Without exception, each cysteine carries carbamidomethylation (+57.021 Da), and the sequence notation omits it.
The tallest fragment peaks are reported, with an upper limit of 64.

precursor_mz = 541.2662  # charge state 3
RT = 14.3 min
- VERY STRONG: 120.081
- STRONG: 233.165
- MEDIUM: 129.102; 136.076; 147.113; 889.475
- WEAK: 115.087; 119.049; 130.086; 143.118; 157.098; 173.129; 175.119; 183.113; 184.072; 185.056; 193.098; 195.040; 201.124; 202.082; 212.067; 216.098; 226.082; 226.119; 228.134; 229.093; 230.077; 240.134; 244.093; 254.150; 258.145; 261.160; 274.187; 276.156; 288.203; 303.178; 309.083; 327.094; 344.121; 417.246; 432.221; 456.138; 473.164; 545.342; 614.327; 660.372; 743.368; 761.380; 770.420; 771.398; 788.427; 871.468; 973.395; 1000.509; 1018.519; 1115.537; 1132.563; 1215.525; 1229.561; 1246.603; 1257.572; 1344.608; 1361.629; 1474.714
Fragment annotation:
| m/z | ion |
|---|---|
| 147.11 | y1 +K |
| 276.16 | y2 +E |
| 545.34 | y4 +RL |
| 660.37 | y5 +D |
| 788.43 | y6 +Q |
| 889.48 | y7 +T |
| 1018.52 | y8 +E |
| 1132.56 | y9 +N |
| 1246.60 | y10 +N |
| 1361.63 | y11 +D |
| 1474.71 | y12 +L |
| 261.16 | b2 +FL |
| 129.10 | y1-H2O |
| 130.09 | y1-NH3 |
| 258.15 | y2-H2O |
| 770.42 | y6-H2O |
| 771.40 | y6-NH3 |
| 871.47 | y7-H2O |
| 1000.51 | y8-H2O |
| 1115.54 | y9-NH3 |
| 1344.61 | y11-NH3 |
| 233.17 | a2 |
| 202.08 | int DN-CO |
| 216.10 | int NE-CO |
| 226.08 | int NE-H2O |
| 229.09 | int NN |
| 230.08 | int DN |
| 244.09 | int NE |
| 344.12 | int DNN |
| 473.16 | int DNNE |
| 120.08 | imm(F) |
ID: FLDNNETQDRLEK
Conf.: almost certain
Next best: none in contention
PTMs: none
Molecular formula: C68H108N20O26
Calculated monoisotopic mass: 1620.7744 Da
Mass error: +1.5 ppm
Backbone bonds with an ion: 11 of 12
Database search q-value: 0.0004
Protein: RNA-binding protein, putative (PF3D7_0723900, Q8IBL4)
Residues: 948-960

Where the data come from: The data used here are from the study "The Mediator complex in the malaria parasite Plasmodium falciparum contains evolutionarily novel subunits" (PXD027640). Species of origin: Plasmodium falciparum 3D7. The sample: strain: 3D7; genotype: PfMed31 HA-tagged; treatment: bait: PfMed31-HA. Digestion of the proteins employed trypsin. MS instrument: Q Exactive.